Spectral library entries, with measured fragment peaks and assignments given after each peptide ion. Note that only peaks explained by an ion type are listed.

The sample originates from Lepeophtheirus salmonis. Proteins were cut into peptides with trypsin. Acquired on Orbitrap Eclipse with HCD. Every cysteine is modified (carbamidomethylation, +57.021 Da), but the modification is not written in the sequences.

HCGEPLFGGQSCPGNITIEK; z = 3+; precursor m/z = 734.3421
120.080 303 immonium F
129.102 68 y(1)-H2O
133.042 123 immonium C(cam)
243.109 63 GGQ internal
276.155 84 y(2)
298.097 118 b(2)
436.248 184 y(8)^2+
484.161 291 b(4)
490.287 151 y(4)
516.264 66 y(9)^2+
585.755 80 b(11)^2+
666.301 69 a(6)
694.298 502 b(6)
774.437 72 y(7)
813.370 69 a(7)
841.364 403 b(7)
871.488 999 y(8)
898.387 127 b(8)
955.409 118 b(9)
1019.434 73 b(19)-NH3^2+
1031.517 208 y(9)
1083.469 147 b(10)
1118.550 255 y(10)
1152.489 67 b(11)-H2O
1330.535 88 b(12)
1360.642 70 y(13)
Assignment confidence: near certain, 99%